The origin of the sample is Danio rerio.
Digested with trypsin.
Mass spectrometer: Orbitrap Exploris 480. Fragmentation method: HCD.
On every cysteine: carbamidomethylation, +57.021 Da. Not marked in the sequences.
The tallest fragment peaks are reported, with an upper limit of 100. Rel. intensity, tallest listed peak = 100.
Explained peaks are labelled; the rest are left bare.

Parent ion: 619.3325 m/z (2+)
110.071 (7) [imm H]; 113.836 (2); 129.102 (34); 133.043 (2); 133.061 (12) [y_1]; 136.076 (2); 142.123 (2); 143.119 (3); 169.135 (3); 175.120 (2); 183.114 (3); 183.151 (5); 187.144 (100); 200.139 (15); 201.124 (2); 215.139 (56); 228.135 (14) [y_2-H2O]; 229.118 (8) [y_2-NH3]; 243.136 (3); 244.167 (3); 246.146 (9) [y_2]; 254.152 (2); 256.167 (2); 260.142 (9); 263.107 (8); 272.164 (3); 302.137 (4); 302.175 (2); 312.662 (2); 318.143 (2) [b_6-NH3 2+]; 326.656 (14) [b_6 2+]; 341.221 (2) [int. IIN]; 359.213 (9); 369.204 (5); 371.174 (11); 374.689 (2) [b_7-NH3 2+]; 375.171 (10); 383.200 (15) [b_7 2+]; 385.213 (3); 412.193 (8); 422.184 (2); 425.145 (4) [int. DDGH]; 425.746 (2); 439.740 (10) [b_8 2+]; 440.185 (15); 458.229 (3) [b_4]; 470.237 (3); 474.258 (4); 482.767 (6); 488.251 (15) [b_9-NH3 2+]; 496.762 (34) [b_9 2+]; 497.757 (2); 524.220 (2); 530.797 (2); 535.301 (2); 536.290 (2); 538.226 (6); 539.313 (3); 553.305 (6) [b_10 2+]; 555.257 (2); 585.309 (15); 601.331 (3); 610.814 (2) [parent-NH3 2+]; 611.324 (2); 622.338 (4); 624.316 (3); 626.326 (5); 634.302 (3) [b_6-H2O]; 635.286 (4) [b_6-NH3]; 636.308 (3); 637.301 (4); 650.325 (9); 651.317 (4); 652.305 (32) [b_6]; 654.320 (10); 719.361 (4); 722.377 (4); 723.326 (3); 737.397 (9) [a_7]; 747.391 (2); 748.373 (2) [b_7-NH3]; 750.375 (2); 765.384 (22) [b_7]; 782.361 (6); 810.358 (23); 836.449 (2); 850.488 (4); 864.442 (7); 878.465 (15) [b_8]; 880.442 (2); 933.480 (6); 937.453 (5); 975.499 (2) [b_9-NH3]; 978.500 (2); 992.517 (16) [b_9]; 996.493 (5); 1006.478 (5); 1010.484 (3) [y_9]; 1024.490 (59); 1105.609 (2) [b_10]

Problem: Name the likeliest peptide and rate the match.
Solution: KVDDGHIININ [0.99]

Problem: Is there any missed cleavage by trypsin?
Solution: 1: after K1.